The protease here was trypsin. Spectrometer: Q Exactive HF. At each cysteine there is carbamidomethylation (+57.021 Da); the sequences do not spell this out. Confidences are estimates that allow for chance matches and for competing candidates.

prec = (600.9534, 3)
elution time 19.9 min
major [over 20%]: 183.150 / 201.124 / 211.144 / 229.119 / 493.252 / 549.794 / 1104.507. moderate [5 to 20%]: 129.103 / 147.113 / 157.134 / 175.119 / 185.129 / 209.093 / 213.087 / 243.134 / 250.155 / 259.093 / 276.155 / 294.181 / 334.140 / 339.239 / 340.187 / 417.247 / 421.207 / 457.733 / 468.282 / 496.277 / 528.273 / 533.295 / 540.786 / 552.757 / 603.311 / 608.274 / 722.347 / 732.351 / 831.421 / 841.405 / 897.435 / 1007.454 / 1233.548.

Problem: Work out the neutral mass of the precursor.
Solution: The calculation (m/z − 1.00728) × 3 returns 1799.838 Da.

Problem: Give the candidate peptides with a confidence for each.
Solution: VEEPIEPDETEKEEK
Match probability: 0.99
Alternatives: none

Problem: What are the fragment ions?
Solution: 129.103: y1-H2O, 147.113: y1, 201.124: a2, 229.119: b2, 276.155: y2, 340.187: internal EPI, 533.295: y4, 552.757: y9++, 608.274: y10-H2O++, 722.347: y12++, 1007.454: y8, 1104.507: y9, 1233.548: y10

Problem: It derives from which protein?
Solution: Heat shock protein 83 (gp96, G8XSQ3, Locusta migratoria), residues 287 to 301.

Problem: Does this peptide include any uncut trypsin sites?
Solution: 1: after K12.

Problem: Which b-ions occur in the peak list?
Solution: b2.

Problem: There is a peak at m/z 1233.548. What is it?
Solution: m/z 1233.548 is identified as y10, representing the last 10 residues (EPDETEKEEK), charge 1+.